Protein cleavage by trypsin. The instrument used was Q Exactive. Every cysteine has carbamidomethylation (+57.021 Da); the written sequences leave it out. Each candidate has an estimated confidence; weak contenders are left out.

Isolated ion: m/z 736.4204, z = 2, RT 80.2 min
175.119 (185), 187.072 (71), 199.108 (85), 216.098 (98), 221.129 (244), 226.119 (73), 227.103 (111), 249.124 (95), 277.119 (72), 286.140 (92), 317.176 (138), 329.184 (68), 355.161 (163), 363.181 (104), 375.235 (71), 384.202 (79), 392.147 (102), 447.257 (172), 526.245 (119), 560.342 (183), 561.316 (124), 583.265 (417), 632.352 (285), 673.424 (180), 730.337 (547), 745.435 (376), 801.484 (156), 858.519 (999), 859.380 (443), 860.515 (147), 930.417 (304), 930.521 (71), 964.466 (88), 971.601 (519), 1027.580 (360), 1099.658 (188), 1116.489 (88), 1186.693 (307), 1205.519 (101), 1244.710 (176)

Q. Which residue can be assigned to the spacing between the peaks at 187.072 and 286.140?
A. For a gap of 99.068, the match is valine (V), with residue mass 99.068.

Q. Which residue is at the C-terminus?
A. Residue: arginine (R).

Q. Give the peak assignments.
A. 175.119 y1 | 187.072 b2 | 216.098 SQ internal | 286.140 b3 | 329.184 SQI internal | 355.161 b4-H2O | 375.235 y3 | 561.316 y4 | 632.352 y5 | 745.435 y6 | 858.519 y7 | 971.601 y8 | 1099.658 y9 | 1186.693 y10

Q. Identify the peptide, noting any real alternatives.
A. ADVSQILLAWSIR
Assignment confidence: 0.99
Other possibilities: none close
Likely also present: TFQGGWELFNPEQILTQAK, 3+, precursor 736.38. Ions: 249.124 b2 | 447.257 y4 | 560.342 y5 | 673.424 y6 | 801.484 y7 | 930.521 y8 | 1027.580 y9